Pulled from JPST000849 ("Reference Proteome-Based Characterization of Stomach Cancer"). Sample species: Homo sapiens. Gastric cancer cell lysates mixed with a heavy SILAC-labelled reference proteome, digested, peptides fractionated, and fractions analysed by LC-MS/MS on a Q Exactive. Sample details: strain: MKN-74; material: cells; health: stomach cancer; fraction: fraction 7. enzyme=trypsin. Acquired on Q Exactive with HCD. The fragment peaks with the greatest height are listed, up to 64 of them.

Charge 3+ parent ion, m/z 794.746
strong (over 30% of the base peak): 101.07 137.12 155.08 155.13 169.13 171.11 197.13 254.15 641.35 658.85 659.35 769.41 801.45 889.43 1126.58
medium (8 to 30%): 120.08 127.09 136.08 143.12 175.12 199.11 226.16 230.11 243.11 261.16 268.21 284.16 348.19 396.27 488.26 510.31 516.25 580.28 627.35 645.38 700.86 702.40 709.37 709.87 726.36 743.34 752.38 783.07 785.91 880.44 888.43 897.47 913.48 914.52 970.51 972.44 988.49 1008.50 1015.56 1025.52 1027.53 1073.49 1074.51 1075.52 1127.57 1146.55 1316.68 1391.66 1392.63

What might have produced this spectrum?
GPVK(+8)PTGGPGGGGTQTQQQMNQLK(+8) 99%

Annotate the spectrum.
y1 155.13
y2 268.21
y3 396.27
y4 510.31
y5 641.35
y6 769.41
y7 897.47
y8 1025.52
y9 1126.58
b2 155.08
b3 254.15
b7 645.38
b8 702.40
b11 913.48
b12 970.51
b13 1027.53
y1-18 137.12
y6-17 752.38
y7-17 880.44
y8-17 1008.50
y13-18^2 726.36
y18-17^2 889.43
y20-17^2 988.49
a2 127.09
a3 226.16
Q immonium 101.07

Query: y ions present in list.
y1, y2, y3, y4, y5, y6, y7, y8 and y9.